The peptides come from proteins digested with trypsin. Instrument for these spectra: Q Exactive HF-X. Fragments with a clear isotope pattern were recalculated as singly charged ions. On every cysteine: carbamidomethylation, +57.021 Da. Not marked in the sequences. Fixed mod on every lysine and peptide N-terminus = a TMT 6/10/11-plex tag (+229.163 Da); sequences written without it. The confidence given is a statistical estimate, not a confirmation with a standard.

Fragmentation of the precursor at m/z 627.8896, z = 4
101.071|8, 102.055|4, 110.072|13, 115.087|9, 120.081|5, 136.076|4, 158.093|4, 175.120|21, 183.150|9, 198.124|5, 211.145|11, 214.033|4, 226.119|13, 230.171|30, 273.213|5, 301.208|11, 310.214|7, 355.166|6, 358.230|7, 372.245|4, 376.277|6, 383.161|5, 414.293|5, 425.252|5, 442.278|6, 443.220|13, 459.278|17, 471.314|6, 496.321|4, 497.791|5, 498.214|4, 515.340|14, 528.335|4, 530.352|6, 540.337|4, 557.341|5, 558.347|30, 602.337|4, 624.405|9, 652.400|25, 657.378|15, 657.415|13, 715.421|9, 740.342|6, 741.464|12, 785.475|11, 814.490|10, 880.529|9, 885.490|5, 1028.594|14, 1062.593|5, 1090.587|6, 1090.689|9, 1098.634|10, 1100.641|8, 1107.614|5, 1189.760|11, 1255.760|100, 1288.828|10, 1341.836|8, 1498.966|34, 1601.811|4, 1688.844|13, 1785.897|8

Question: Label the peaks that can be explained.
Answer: Imm-Q = 101.071 | Imm-E = 102.055 | cleaved tag = 230.171 | a1 = 273.213 | b1 = 301.208 | int PLV = 310.214 | b2 = 372.245 | y1 = 376.277 | b3 = 459.278 | a4 = 530.352 | b4-H2O = 540.337 | b4 = 558.347 | b5 = 657.415 | int VKEE = 715.421 | b6 = 785.475 | y5 = 1090.689 | y6 = 1189.760 | y7 = 1288.828 | y9 = 1498.966

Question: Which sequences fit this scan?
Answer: AASVVQPQPLVVVKEEK
Confidence: 0.99

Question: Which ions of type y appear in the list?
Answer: y1, y5, y6, y7 and y9.